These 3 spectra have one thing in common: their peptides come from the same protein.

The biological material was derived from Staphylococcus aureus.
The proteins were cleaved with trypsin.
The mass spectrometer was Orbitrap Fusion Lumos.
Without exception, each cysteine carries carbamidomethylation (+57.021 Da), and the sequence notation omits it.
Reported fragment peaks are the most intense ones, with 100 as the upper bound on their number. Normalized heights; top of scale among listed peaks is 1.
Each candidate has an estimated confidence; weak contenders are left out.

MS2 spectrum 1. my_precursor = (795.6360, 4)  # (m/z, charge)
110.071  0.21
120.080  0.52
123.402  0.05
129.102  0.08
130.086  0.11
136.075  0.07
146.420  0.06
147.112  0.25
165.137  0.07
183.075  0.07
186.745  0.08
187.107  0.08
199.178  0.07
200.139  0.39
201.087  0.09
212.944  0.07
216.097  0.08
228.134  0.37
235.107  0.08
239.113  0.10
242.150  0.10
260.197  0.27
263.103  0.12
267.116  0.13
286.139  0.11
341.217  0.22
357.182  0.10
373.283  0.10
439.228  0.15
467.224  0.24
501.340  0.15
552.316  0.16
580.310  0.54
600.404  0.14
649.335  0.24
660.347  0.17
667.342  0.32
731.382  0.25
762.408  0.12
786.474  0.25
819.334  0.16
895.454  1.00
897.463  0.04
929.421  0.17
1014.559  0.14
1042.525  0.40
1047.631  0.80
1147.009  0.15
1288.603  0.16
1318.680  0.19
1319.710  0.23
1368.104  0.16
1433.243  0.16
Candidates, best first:
1) IDTHLSIDFMDVSSYHGGTESTGEVQIIK | high, 99%
Fragment matches: 110.071 imm(H), 120.080 imm(F), 129.102 y1-H2O, 130.086 y1-NH3, 136.075 imm(Y), 147.112 y1, 187.107 int VS, 200.139 int VQ-CO, 216.097 int GGT, 228.134 int VQ, 235.107 int DF-CO, 239.113 int TH, 242.150 int QI, 260.197 y2, 263.103 int DF, 286.139 int GEV, 341.217 int VQI, 373.283 y3, 439.228 b8-H2O++, 467.224 b4, 501.340 y4, 552.316 a5, 580.310 b5, 600.404 y5, 649.335 b6-H2O, 667.342 b6, 762.408 b7-H2O, 786.474 y7, 895.454 b8, 1042.525 b9, 1147.009 b21++, 1288.603 b11, 1318.680 y13

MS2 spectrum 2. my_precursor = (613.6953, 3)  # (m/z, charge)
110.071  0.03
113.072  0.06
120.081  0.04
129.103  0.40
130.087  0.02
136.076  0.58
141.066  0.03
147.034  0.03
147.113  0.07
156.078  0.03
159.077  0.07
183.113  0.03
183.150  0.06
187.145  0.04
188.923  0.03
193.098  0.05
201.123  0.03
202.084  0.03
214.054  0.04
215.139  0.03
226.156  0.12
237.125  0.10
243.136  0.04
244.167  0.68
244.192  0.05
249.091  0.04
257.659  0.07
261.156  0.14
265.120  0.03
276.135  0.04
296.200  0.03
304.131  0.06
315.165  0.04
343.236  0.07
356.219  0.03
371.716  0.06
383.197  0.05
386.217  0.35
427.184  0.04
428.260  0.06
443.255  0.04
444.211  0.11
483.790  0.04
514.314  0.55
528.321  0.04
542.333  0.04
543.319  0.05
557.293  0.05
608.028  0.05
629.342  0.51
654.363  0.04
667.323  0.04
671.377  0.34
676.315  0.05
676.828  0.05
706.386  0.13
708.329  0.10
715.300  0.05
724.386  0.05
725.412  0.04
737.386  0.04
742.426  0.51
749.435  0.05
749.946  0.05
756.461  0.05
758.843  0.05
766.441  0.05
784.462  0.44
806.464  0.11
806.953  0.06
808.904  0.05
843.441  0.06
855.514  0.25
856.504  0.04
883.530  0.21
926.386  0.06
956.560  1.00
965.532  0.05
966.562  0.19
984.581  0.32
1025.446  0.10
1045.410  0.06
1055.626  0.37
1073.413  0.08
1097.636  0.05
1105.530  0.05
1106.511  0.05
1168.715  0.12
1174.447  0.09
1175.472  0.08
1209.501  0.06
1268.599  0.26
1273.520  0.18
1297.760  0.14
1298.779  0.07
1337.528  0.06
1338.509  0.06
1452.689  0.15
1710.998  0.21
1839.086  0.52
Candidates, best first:
1) KVNSLEIVTLLDKPNR | high, 99%
Fragment matches: 183.113 int SL-H2O, 187.145 int TL-CO, 201.123 int SL, 202.084 int NS, 215.139 int TL, 226.156 int KP, 243.136 int LE, 257.659 y4++, 356.219 int LEI, 371.716 y6++, 386.217 y3, 428.260 y7++, 443.255 int SLEI, 444.211 int NSLE, 483.790 b9-H2O++, 514.314 y4, 528.321 y9++, 542.333 b5, 608.028 parent-NH3+++, 629.342 y5, 671.377 b6, 742.426 y6, 749.435 y13++, 784.462 b7, 806.464 y14++, 855.514 y7, 883.530 b8, 956.560 y8, 966.562 b9-H2O, 984.581 b9, 1055.626 y9, 1168.715 y10, 1297.760 y11, 1710.998 y15, 1839.086 parent
Likely interfering peptide: GTYTM[Oxidation]YFDHYAEVPK [z=3] - 147.113 y1, 159.077 b2, 244.167 y2, 343.236 y3, 543.319 y5, 706.386 y6, 843.441 y7, 1268.599 y10

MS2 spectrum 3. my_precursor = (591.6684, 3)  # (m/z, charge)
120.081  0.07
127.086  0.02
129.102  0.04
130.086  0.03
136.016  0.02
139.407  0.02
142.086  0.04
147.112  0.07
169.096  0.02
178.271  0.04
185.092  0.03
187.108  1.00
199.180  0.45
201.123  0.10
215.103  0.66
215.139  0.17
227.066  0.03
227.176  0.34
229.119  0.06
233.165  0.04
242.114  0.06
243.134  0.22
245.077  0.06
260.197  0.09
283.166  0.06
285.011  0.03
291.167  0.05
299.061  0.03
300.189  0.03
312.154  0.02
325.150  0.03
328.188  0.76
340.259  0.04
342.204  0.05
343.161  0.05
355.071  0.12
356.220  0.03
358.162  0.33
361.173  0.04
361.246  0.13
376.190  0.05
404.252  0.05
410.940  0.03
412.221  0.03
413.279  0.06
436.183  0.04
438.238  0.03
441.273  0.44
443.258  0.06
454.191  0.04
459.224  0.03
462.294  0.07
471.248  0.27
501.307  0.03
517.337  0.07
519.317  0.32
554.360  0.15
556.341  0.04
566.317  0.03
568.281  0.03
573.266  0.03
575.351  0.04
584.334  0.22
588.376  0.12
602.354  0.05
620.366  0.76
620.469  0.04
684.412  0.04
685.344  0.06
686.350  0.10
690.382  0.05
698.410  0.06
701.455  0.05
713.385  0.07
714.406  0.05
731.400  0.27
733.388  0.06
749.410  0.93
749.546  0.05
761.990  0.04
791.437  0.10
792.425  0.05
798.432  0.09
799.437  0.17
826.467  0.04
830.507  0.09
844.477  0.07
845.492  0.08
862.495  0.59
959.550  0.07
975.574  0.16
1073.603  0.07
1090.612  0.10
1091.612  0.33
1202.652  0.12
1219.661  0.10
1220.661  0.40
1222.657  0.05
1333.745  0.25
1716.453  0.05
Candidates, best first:
1) DVLIIEDILETGTTLK | high, 99%
Fragment matches: 129.102 y1-H2O, 130.086 y1-NH3, 147.112 y1, 187.108 a2, 199.180 int LI-CO, 201.123 int DI-CO, 215.103 b2, 215.139 int TL, 227.066 int ED-H2O, 227.176 int LI, 229.119 int DI, 243.134 int IE, 245.077 int ED, 260.197 y2, 300.189 a3, 328.188 b3, 340.259 int LII, 342.204 int DIL, 356.220 int IIE, 358.162 int IED, 361.173 int TGTT, 361.246 y3, 413.279 a4, 441.273 b4, 462.294 y4, 471.248 int IIED, 501.307 y5-H2O, 519.317 y5, 554.360 b5, 602.354 y6-H2O, 620.366 y6, 714.406 y13-H2O++, 731.400 y7-H2O, 749.410 y7, 798.432 b7, 844.477 y8-H2O, 862.495 y8, 975.574 y9, 1090.612 y10, 1219.661 y11

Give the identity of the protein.
Hypoxanthine-guanine phosphoribosyltransferase (hpt, P65827).

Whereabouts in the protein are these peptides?
IDTHLSIDFMDVSSYHGGTESTGEVQIIK (55-83), DVLIIEDILETGTTLK (93-108), KVNSLEIVTLLDKPNR (118-133).

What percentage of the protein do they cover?
Coverage 34% (61/179 residues).